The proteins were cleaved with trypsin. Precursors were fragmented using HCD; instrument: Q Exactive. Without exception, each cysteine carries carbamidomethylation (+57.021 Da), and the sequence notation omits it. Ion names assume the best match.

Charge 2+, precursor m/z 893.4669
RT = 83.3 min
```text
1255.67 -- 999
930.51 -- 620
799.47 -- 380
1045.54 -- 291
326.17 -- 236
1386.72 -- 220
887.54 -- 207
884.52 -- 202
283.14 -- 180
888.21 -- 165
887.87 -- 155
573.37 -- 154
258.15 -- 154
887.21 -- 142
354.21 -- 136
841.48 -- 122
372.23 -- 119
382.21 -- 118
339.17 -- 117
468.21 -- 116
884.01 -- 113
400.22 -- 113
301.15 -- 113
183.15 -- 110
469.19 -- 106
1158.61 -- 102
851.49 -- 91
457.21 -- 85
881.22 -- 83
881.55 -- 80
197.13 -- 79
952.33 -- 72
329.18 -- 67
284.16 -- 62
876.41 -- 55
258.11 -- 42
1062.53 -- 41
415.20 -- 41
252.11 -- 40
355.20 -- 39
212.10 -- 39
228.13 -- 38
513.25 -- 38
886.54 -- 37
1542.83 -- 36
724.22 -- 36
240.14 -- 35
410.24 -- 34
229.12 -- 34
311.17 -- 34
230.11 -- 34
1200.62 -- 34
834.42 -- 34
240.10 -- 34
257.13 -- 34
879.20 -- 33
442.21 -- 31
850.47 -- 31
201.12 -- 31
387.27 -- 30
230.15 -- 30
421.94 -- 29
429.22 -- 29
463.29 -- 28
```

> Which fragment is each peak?
201.12 is int(LD-CO), 212.10 is int(ATG-H2O), 229.12 is int(LD), 230.11 is int(ATG), 240.14 is int(TGV-H2O), 258.15 is int(TGV), 283.14 is b4-H2O, 301.15 is b4, 326.17 is int(PLD), 329.18 is int(ATGV), 372.23 is a5, 382.21 is b5-H2O, 387.27 is y3, 400.22 is b5, 457.21 is int(MPLD), 513.25 is b6-H2O, 573.37 is y5, 799.47 is y7, 930.51 is y8, 1045.54 is y9, 1158.61 is y10, 1255.67 is y11, 1386.72 is y12

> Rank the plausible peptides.
AATGVMPLDMPESVLVR
Match probability: 99%

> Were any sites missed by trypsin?
Zero.

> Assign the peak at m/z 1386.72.
m/z 1386.72 is assigned as y12, that is, the last 12 residues (MPLDMPESVLVR), charge 1+.